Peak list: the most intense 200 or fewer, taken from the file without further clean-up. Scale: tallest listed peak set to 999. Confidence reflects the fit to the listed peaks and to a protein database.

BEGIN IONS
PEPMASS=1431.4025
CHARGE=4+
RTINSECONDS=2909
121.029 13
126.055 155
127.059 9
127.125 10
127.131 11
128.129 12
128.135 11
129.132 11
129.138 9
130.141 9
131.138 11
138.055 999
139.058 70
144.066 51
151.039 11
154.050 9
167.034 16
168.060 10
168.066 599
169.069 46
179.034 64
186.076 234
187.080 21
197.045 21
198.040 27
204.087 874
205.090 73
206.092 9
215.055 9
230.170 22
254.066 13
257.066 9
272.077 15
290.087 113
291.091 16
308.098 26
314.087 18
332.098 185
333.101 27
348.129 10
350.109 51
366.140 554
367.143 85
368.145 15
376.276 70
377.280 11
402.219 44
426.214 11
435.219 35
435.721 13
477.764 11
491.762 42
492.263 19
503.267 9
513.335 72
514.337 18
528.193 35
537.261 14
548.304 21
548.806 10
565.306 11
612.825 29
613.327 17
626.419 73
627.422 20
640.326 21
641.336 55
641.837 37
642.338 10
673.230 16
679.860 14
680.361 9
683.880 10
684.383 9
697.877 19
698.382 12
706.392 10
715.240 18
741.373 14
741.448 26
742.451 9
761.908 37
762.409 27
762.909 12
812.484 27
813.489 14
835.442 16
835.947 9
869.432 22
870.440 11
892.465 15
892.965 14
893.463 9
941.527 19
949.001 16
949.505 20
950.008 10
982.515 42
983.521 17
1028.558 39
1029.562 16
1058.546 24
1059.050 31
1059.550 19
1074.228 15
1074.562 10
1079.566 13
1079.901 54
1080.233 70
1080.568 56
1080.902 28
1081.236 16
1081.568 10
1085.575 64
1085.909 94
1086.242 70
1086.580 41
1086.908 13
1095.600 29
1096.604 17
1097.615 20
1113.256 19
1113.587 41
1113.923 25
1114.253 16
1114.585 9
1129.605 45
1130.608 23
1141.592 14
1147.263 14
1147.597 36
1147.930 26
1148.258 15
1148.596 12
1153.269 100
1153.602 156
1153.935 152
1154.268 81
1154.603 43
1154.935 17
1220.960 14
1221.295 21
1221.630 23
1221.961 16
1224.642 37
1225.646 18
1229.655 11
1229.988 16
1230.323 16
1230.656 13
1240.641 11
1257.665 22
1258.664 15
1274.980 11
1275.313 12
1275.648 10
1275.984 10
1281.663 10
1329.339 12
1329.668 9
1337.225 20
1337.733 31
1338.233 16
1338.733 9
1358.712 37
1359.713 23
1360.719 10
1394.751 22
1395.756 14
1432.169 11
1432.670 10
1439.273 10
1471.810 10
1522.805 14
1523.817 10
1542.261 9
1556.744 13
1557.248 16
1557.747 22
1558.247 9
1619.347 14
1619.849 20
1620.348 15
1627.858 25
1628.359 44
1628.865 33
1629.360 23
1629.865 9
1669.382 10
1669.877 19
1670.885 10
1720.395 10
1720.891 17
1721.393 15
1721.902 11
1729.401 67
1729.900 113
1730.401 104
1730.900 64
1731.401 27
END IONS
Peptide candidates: {"[+229.1629]-GDTHTQILEGLQFNLTQTSEADIHK[+229.1629] carrying about 2467 Da of N-glycan of unsettled composition, taking the precursor as the M+1 isotope peak": 0.90}
Neutral mass: 5721.581 Da
Assigned peaks:
- 376.276: y1
- 513.335: y2
- 626.419: y3
- 741.448: y4
- 812.484: y5
- 941.527: y6
- 1028.558: y7
- 1129.605: y8
- 565.306: y8 2+
- 1257.665: y9
- 1358.712: y10
- 679.860: y10 2+
- 402.219: b2
- 640.326: b4
- 741.373: b5
- 869.432: b6
- 435.219: b6 2+
- 982.515: b7
- 491.762: b7 2+
- 1095.600: b8
- 548.304: b8 2+
- 1224.642: b9
- 612.825: b9 2+
- 1281.663: b10
- 641.336: b10 2+
- 1394.751: b11
- 697.877: b11 2+
- 1522.805: b12
- 761.908: b12 2+
- 835.442: b13 2+
- 892.465: b14 2+
- 949.001: b15 2+
- 1240.641: y9-NH3
- 426.214: b6-H2O 2+
- 138.055: HexNAc fragment
- 144.066: HexNAc fragment
- 168.066: HexNAc-2H2O
- 186.076: HexNAc-H2O
- 204.087: HexNAc
- 366.140: HexHexNAc
- 528.193: Hex2HexNAc
- 1085.575: Y0 3+
- 1153.269: Y1 3+
- 1220.960: Y2 3+
- 1274.980: Y3 3+
- 1627.858: Y0 2+
- 1729.401: Y1 2+
- 230.170: intact tag
- 127.125: reporter
- 127.131: reporter
- 128.129: reporter
- 128.135: reporter
- 129.132: reporter
- 129.138: reporter
- 130.141: reporter
- 131.138: reporter
- 139.058: HexNAc fragment M+1
- 169.069: HexNAc-2H2O M+1
- 187.080: HexNAc-H2O M+1
- 205.090: HexNAc M+1
- 206.092: HexNAc M+2
- 367.143: HexHexNAc M+1
- 368.145: HexHexNAc M+2
- 377.280: y1 M+1
- 435.721: b6 2+ M+1
- 492.263: b7 2+ M+1
- 514.337: y2 M+1
- 548.806: b8 2+ M+1
- 613.327: b9 2+ M+1
- 627.422: y3 M+1
- 641.837: b10 2+ M+1
- 642.338: b10 2+ M+2
- 680.361: y10 2+ M+1
- 698.382: b11 2+ M+1
- 742.451: y4 M+1
- 762.409: b12 2+ M+1
- 762.909: b12 2+ M+2
- 813.489: y5 M+1
- 835.947: b13 2+ M+1
- 870.440: b6 M+1
- 892.965: b14 2+ M+1
- 893.463: b14 2+ M+2
- 949.505: b15 2+ M+1
- 950.008: b15 2+ M+2
- 983.521: b7 M+1
- 1029.562: y7 M+1
- 1085.909: Y0 3+ M+1
- 1086.242: Y0 3+ M+2
- 1086.580: Y0 3+ M+3
- 1096.604: b8 M+1
- 1097.615: b8 M+2
- 1130.608: y8 M+1
- 1153.602: Y1 3+ M+1
- 1153.935: Y1 3+ M+2
- 1154.268: Y1 3+ M+3
- 1221.295: Y2 3+ M+1
- 1221.630: Y2 3+ M+2
- 1221.961: Y2 3+ M+3
- 1225.646: b9 M+1
- 1258.664: y9 M+1
- 1275.313: Y3 3+ M+1
- 1275.648: Y3 3+ M+2
- 1275.984: Y3 3+ M+3
- 1359.713: y10 M+1
- 1360.719: y10 M+2
- 1395.756: b11 M+1
- 1523.817: b12 M+1
- 1628.359: Y0 2+ M+1
- 1628.865: Y0 2+ M+2
- 1629.360: Y0 2+ M+3
- 1729.900: Y1 2+ M+1
- 1730.401: Y1 2+ M+2
- 1730.900: Y1 2+ M+3

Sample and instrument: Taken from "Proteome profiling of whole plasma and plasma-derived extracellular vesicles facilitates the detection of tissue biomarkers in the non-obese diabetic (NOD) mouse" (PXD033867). The sample was taken from Mus musculus. Plasma from pre-diabetic NOD mice (a type 1 diabetes model) was profiled as whole depleted plasma and as plasma-derived extracellular vesicle fractions. The aim was to test whether parallel analysis increases proteome depth and helps find tissue-enriched proteins. Plasma depleted of albumin, transferrin and IgG, TMT 10-plex labelled, peptides fractionated by HiRIEF (IPG 3-10), then LC-MS/MS on Q Exactive HF. Sample conditions: strain: NOD; fraction: HiRIEF fraction 02. Digestion was done with trypsin. Measured on Q Exactive HF (HCD).